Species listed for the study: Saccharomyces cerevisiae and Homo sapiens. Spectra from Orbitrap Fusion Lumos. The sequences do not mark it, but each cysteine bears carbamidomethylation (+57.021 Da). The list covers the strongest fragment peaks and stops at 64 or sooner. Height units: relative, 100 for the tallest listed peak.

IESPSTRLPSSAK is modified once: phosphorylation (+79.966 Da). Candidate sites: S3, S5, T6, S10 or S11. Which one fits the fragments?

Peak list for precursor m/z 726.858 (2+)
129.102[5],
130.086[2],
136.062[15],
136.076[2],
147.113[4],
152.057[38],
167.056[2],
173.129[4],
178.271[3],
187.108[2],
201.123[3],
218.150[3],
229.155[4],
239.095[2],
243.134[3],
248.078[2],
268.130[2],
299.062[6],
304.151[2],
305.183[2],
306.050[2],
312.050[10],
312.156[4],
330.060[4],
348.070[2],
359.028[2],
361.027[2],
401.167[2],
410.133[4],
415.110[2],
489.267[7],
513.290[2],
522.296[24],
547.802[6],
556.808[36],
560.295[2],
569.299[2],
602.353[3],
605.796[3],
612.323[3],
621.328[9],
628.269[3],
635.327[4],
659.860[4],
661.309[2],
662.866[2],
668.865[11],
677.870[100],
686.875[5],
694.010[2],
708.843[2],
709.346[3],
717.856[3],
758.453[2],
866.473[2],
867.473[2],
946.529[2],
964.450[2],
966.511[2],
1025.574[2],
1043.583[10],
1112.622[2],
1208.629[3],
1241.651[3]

b3 at 410.133, y10^2 at 522.296 and y10 at 1043.583 will fit S3 but will not fit S5. Checked against b3 at 410.133, y10^2 at 522.296 and y10 at 1043.583: S3 fits, no fit for T6. y5 at 489.267, y10^2 at 522.296 and y10 at 1043.583 will fit S3 but will not fit S10. site: S3 | peptide: IES[Phospho]PSTRLPSSAK.

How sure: 99%
What each peak is:
* 129.102 = y1-H2O
* 130.086 = y1-NH3
* 147.113 = y1
* 201.123 = y2-NH3
* 218.150 = y2
* 243.134 = b2
* 305.183 = y3
* 312.156 = b3-H3PO4
* 410.133 = b3
* 489.267 = y5
* 513.290 = y10-H2O^2
* 522.296 = y10^2
* 556.808 = y11-H3PO4^2
* 569.299 = b11-H3PO4^2
* 602.353 = y6
* 605.796 = y11^2
* 621.328 = y12-H3PO4^2
* 661.309 = y12-H2O^2
* 677.870 = parent-H3PO4^2
* 717.856 = parent-H2O^2
* 758.453 = y7
* 866.473 = b8-H3PO4
* 867.473 = b8-H3PO4 M+1
* 946.529 = y9
* 964.450 = b8
* 1025.574 = y10-H2O
* 1043.583 = y10
* 1208.629 = b12-H3PO4
* 1241.651 = y12-H3PO4